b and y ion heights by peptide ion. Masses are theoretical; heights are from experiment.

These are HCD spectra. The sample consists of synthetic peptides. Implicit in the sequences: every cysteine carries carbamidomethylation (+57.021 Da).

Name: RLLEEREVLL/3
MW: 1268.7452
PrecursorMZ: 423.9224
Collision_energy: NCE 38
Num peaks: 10
132.102 58 y1
245.186 6 y2
270.192 10 b2
383.277 9 b3
399.235 74 b6++
463.756 100 b7++
512.319 20 b4
513.291 27 b8++
641.362 16 b5
1025.574 4 b8

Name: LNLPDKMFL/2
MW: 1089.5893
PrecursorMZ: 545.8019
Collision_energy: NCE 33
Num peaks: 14
132.102 12 y1
228.134 100 b2
279.170 8 y2
341.218 5 b3
375.696 8 y6++
410.211 1 y3
432.238 2 y7++
538.306 7 y4
653.333 5 y5
750.385 48 y6
812.433 9 b7
863.470 11 y7
959.502 3 b8
977.512 2 y8

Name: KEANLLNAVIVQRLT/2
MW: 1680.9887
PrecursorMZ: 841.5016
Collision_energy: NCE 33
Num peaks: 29
120.066 2 y1
233.150 2 y2
258.145 14 b2
329.182 21 b3
389.251 20 y3
443.225 11 b4
477.274 1 b9++
517.309 32 y4
533.816 1 b10++
556.309 32 b5
616.378 54 y5
669.393 32 b6
725.430 24 b13++
729.462 62 y6
781.972 19 b14++
783.436 9 b7
828.530 50 y7
854.473 12 b8
899.567 50 y8
953.541 16 b9
1013.610 100 y9
1066.625 10 b10
1126.694 75 y10
1165.694 5 b11
1239.778 20 y11
1293.753 1 b12
1353.821 10 y12
1424.858 10 y13
1553.901 1 y14

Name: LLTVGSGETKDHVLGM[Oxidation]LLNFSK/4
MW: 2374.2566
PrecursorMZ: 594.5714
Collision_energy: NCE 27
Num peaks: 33
147.113 5 y1
227.175 44 b2
234.145 4 y2
328.223 7 b3
381.213 3 y3
463.244 3 y8++
495.256 7 y4
519.786 3 y9++
540.292 4 y14+++
569.320 2 y10++
608.340 11 y5
619.822 2 b12++
631.324 5 y17+++
637.850 3 y11++
650.331 48 y18+++
669.357 3 b13++
683.354 29 y19+++
717.037 100 y20+++
721.424 6 y6
754.731 14 y21+++
757.409 3 b8
759.411 6 y13++
809.935 7 y14++
827.927 4 b16++
868.460 2 y7
874.456 2 y15++
884.469 4 b17++
902.967 8 y16++
925.481 21 y8
946.483 6 y17++
974.993 75 y18++
1024.528 9 y19++
1038.565 18 y9

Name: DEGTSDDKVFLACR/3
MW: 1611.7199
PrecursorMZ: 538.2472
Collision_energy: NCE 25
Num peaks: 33
175.119 1 y1
203.597 1 y3++
245.077 23 b2
260.139 1 y4++
302.098 3 b3
333.673 2 y5++
335.150 2 y2
383.207 1 y6++
403.146 3 b4
406.187 11 y3
424.667 1 b8++
447.255 1 y7++
474.201 1 b9++
490.178 1 b5
504.768 5 y8++
519.271 12 y4
547.735 1 b10++
562.282 4 y9++
605.205 1 b6
605.798 20 y10++
656.322 12 y11++
666.339 14 y5
684.832 100 y12++
720.232 1 b7
749.354 1 y13++
765.408 4 y6
848.327 2 b8
893.503 1 y7
947.395 3 b9
1008.530 1 y8
1094.464 1 b10
1123.556 1 y9
1210.589 1 y10

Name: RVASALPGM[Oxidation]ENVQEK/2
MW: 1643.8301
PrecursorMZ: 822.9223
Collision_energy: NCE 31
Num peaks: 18
147.113 13 y1
276.155 15 y2
327.214 5 b3
404.214 15 y3
485.283 10 b5
503.282 7 y4
598.367 100 b6
617.325 8 y5
621.319 7 b12++
749.870 3 b14++
752.441 5 b8
899.477 6 b9
1028.519 7 b10
1047.478 19 y9
1142.562 10 b11
1241.631 15 b12
1369.689 8 b13
1498.732 5 b14